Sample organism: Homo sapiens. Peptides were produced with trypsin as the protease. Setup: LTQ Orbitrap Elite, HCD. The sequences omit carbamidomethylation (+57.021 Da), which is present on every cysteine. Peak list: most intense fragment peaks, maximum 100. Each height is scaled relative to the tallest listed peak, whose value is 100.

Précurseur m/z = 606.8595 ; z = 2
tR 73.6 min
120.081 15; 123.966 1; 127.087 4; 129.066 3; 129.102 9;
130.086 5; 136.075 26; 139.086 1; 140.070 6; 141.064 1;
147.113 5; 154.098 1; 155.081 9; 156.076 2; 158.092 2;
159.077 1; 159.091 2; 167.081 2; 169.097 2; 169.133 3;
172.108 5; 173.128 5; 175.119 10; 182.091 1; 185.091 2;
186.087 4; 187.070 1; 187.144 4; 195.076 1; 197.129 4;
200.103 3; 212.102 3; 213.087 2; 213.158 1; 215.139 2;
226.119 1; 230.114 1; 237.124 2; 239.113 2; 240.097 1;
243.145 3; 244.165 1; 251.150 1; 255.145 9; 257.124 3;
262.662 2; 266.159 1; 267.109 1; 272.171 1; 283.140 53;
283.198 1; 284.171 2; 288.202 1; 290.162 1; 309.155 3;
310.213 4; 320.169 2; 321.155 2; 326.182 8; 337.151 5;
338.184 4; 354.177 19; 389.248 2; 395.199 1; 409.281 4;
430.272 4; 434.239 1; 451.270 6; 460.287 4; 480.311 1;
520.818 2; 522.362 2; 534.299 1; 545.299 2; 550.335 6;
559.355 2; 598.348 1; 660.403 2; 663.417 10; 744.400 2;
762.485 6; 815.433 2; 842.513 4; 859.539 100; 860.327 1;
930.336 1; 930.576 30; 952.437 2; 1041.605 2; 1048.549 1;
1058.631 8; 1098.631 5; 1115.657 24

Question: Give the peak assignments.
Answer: 175.12 y1 +R, 338.18 y2 +Y, 451.27 y3 +I, 550.34 y4 +V, 663.42 y5 +L, 762.49 y6 +V, 859.54 y7 +P, 430.27 y7^2, 930.58 y8 +A, 1058.63 y9 +Q, 1115.66 y10 +G, 155.08 b2 +PG, 283.14 b3 +Q, 354.18 b4 +A, 158.09 y1-17, 320.17 y2-18, 321.16 y2-17, 434.24 y3-17, 842.51 y7-17, 1041.61 y9-17, 1098.63 y10-17, 337.15 b4-17, 127.09 a2, 255.15 a3, 326.18 a4, 598.35 p-17^2, 169.10 int. AP, 169.13 int. PV-28, 172.11 int. QA-28, 186.09 int. GQ, 197.13 int. PV, 200.10 int. QA, 213.16 int. VL, 257.12 int. GQA, 310.21 int. PVL, 409.28 int. PVLV, 522.36 int. PVLVI, 136.08 imm Y

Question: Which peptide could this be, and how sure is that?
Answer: PGQAPVLVIYR (0.99)

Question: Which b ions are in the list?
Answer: b2, b3 and b4.

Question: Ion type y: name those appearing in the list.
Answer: y1, y2, y3, y4, y5, y6, y7, y8, y9 and y10.

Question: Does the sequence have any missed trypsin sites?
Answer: Zero missed sites.

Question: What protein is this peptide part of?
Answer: Immunoglobulin lambda variable 3-9 (IGLV3-9, A0A075B6K5), residues 58 to 68.